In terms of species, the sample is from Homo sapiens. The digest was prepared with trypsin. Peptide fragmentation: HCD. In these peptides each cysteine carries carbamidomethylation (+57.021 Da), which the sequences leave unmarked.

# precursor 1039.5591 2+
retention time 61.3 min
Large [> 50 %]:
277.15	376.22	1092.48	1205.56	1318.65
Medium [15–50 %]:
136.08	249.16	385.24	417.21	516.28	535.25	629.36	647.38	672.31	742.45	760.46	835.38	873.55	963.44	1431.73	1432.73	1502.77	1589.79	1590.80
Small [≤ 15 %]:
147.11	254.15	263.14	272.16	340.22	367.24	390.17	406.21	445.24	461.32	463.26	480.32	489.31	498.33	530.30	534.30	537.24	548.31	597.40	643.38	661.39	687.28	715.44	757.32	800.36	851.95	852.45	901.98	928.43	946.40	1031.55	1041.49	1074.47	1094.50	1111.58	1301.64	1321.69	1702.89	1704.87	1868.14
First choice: LYVLSALLIEQYHEQMK - almost certain
Chemical formula: C96H152N22O27S; Error: +5.7 ppm; Protein match: WD repeat-containing protein 35 (WDR35, Q9P2L0); Position in protein: 970-986
Peaks accounted for: b2 at 277.15 | y9 at 1205.56 | b3 at 376.22 | y8 at 1092.48 | y10 at 1318.65 | a2 at 249.16 | y5 at 672.31 | b6 at 647.38 | y13 M+1 at 1590.80 | y11 M+1 at 1432.73 | y13 at 1589.79 | b6-H2O at 629.36 | y11 at 1431.73 | b7 at 760.46 | y6 at 835.38 | y12 at 1502.77 | y4 at 535.25 | Imm-Y at 136.08 | b7-H2O at 742.45 | y7 at 963.44 | b8 at 873.55 | b4 at 489.31 | y14 at 1702.89 | y3 at 406.21 | y8-H2O at 1074.47 | int(LSA) at 272.16 | y14²⁺ at 851.95 | int(YVLS) at 463.26 | int(YV) at 263.14 | int(LSA-H2O) at 254.15 | y1 at 147.11 | a4 at 461.32